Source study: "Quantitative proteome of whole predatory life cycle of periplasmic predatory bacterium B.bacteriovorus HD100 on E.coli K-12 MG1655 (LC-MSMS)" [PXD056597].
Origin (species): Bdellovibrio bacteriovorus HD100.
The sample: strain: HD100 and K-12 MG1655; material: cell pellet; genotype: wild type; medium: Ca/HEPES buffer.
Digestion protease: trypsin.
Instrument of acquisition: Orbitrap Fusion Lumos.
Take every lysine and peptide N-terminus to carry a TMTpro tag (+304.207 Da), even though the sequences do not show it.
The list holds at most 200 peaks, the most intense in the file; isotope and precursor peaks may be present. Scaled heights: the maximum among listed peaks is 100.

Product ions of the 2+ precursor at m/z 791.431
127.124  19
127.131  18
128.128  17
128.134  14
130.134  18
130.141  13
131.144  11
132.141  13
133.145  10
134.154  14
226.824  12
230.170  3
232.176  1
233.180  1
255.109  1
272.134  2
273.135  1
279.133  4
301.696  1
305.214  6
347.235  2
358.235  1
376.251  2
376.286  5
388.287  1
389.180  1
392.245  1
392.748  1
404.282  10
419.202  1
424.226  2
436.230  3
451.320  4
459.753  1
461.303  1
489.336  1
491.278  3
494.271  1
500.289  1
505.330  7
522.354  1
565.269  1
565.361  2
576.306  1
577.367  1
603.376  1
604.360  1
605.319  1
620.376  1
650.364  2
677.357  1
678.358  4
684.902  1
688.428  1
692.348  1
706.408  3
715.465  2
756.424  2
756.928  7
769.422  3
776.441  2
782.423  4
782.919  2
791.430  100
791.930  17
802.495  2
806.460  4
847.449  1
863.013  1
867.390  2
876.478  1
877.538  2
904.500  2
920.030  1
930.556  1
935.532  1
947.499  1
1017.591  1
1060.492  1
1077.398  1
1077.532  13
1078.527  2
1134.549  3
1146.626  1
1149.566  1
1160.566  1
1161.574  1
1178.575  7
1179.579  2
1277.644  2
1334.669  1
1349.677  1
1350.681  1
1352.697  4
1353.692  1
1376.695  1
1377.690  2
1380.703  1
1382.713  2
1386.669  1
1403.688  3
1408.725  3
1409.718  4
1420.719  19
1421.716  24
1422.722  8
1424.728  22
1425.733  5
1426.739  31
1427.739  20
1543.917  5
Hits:
  VTPLSQSEFNR, 99%
Molecular formula: C63[13C]7H113N17[15N]2O22
Explained intensity: 57%
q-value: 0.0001
Species: Bdellovibrio bacteriovorus
Residues whose order the peaks leave open: P3-L4, F9-R11
Fragment assignments: 127.124 is reporter, 127.131 is reporter, 128.128 is reporter, 128.134 is reporter, 130.134 is reporter, 130.141 is reporter, 131.144 is reporter, 132.141 is reporter, 133.145 is reporter, 134.154 is reporter, 272.134 is y2-NH3, 305.214 is whole tag, 376.286 is a1, 404.282 is b1, 419.202 is y3-NH3, 436.230 is y3, 505.330 is b2, 565.269 is y4, 715.465 is b4, 782.423 is parent-H2O^2, 782.919 is parent-H2O^2 isotope, 791.430 is parent^2, 791.930 is parent^2 isotope, 802.495 is b5, 867.390 is y7, 930.556 is b6, 1017.591 is b7, 1060.492 is y9-NH3, 1077.532 is y9, 1078.527 is y9 isotope, 1146.626 is b8, 1160.566 is y10-H2O, 1161.574 is y10-H2O isotope, 1178.575 is y10, 1179.579 is y10 isotope